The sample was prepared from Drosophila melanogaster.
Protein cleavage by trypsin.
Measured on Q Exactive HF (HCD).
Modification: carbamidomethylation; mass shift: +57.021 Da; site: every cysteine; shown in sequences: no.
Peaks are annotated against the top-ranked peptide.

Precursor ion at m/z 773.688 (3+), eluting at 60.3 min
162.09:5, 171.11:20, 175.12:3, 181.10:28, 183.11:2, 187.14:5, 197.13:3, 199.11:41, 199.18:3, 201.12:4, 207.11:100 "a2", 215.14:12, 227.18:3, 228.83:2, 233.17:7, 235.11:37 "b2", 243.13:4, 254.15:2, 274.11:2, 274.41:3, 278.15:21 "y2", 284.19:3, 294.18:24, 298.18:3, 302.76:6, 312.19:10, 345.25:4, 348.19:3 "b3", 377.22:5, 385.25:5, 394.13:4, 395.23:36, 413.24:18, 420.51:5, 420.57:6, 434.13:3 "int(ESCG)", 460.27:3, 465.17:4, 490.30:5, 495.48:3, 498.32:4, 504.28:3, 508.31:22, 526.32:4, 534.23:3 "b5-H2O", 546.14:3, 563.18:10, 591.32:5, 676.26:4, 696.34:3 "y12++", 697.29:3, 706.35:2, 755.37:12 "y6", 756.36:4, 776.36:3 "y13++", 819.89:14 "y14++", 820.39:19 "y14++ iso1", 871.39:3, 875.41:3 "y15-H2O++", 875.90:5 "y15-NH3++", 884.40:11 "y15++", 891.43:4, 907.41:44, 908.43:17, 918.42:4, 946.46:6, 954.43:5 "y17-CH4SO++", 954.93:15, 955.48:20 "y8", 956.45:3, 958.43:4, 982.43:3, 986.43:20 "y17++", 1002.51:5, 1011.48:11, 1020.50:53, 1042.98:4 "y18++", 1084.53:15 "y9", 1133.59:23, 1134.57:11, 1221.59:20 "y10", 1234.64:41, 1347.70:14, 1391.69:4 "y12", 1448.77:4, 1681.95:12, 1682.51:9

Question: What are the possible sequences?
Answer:
1. SFLGM[+15.9949]ESCGIHETVYNSIMK [0.99]

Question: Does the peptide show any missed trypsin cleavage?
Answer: None present.

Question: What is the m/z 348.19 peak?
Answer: Peak at m/z 348.19, assigned b3: the first 3 residues (SFL), charge 1+.